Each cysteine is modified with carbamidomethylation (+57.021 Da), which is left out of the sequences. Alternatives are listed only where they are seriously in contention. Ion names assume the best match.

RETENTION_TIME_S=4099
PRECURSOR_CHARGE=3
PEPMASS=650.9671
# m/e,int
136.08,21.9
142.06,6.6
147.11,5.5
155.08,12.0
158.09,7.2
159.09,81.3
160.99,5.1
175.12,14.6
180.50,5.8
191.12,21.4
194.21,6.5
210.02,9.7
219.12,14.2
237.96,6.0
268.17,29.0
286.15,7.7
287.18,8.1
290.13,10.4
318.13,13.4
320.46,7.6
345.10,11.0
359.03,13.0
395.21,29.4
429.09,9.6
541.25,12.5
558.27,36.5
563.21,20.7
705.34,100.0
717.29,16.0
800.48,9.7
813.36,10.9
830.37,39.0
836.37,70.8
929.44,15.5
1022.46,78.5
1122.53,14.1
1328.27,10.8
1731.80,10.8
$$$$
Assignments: y1 +R = 175.12 | y3 +GY = 395.21 | y4 +Y = 558.27 | y5 +F = 705.34 | y6 +M = 836.37 | y7 +W = 1022.46 | b2 +AF = 219.12 | b5 +NDD = 563.21 | b7 +PG = 717.29 | b8 +L = 830.37 | b9 +V = 929.44 | y1-NH3 = 158.09 | y4-NH3 = 541.25 | b8-NH3 = 813.36 | a2 = 191.12 | internal PG = 155.08 | internal PGL = 268.17 | internal VW = 286.15 | internal WM-CO = 290.13 | internal WM = 318.13 | internal NDD = 345.10 | imm. Y = 136.08 | imm. W = 159.09
Candidates:
- AFNDDPGLVWMFYGYR: almost certain, 99%
Formula: C93H123N21O24S
Monoisotopic mass: 1949.8771 Da
Error: +1.2 ppm
Intensity explained: 84%
Bonds covered: 10 of 15
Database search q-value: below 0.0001
Protein match: Deacetylase sirtuin-type domain-containing protein (FUG_LOCUS89511, A0A2H3GPG7)
Position in protein: 87-102
Measured neutral mass: 1949.879 Da
Residues the ladder does not order: A1-F2, N3-D5, P6-G7, G14-Y15

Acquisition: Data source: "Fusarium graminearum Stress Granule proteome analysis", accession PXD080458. The sample is from Fusarium graminearum. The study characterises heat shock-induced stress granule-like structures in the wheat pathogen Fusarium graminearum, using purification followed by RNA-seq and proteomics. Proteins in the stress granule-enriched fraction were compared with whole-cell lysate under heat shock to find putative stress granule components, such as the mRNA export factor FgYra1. Recorded for this sample: extract: stress granule-enriched fraction. Proteolytic enzyme: trypsin. MS/MS acquired on Q Exactive.